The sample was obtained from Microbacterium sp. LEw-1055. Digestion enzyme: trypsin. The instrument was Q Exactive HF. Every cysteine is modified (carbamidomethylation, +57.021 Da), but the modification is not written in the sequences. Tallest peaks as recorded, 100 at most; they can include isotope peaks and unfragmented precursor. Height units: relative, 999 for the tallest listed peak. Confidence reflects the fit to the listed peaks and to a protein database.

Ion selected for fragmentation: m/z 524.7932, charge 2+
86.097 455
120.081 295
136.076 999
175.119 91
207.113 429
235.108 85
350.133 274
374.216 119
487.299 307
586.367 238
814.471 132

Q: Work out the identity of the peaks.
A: [(175.119, "y1 +R"), (374.216, "y4 +AAG"), (487.299, "y5 +L"), (586.367, "y6 +V"), (814.471, "y8 +DL"), (235.108, "b2 +YA"), (350.133, "b3 +D"), (207.113, "a2"), (86.097, "imm(L/I)"), (136.076, "imm(Y)")]

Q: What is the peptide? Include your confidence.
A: YADLVLAAGR (confidence 99%)

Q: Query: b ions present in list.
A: b2 and b3.

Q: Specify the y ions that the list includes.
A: y1, y4, y5, y6 and y8.

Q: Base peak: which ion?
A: That's imm(Y) at m/z 136.076, in other words the immonium ion of tyrosine.

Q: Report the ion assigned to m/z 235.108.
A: At m/z 235.108 the ion is b2, which denotes the first 2 residues (YA), charge 1+.